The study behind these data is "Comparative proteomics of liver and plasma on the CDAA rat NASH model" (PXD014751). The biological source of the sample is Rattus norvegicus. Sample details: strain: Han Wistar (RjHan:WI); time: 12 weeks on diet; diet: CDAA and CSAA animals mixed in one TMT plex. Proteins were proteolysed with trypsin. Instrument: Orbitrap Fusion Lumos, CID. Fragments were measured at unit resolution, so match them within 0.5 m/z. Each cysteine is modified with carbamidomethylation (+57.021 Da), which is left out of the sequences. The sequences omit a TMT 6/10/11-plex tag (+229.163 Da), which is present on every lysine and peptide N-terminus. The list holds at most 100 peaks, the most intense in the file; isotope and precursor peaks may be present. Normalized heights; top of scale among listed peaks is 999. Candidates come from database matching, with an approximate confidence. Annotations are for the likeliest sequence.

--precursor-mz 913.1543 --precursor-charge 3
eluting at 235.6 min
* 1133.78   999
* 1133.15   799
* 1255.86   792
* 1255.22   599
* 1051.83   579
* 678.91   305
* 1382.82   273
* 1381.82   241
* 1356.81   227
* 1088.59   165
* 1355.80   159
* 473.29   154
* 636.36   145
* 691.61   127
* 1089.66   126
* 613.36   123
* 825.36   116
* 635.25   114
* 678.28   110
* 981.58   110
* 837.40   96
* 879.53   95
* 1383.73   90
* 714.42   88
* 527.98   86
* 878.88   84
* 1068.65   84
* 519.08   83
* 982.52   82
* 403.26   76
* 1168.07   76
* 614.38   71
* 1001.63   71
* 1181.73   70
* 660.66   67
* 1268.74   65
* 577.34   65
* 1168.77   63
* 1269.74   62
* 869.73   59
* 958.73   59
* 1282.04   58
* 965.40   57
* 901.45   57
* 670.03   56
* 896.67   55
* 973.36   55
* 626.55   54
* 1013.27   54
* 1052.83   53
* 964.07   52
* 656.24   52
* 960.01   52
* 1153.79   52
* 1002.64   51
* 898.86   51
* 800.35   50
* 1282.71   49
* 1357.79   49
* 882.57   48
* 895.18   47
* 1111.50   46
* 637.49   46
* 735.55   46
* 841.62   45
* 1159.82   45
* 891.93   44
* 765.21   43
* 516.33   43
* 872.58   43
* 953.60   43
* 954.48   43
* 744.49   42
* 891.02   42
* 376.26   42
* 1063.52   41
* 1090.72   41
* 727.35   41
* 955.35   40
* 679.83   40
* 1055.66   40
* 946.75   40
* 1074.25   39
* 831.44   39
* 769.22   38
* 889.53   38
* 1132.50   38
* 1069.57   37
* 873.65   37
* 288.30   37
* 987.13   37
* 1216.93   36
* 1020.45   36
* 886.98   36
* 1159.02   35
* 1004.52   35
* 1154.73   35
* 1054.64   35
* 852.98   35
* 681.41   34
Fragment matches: 288.30 y2 +LR, 403.26 y3 +D, 516.33 y4 +L, 744.49 y6 +DL, 872.58 y7 +Q, 1001.63 y8 +E, 1088.59 y9 +S, 1355.80 y12 +PGL, 678.28 y12(2+), 613.36 b4, 1055.66 b8, 1382.82 b11 +VDL, 825.36 b6 or b14(2+), 1002.64 y8 13C, 1089.66 y9 13C, 1383.73 b11 13C
Sequence: GVNLPN[Deamidated]TEVDLPGLSEQDLLDLR (about even, 60%); or GVN[Deamidated]LPNTEVDLPGLSEQDLLDLR (less likely, 15%); or GVNLPNTEVDLPGLSEQ[Deamidated]DLLDLR (less likely, 5%)
Positional isomers that this scan does not fully resolve.
Observed mass: 2736.441 Da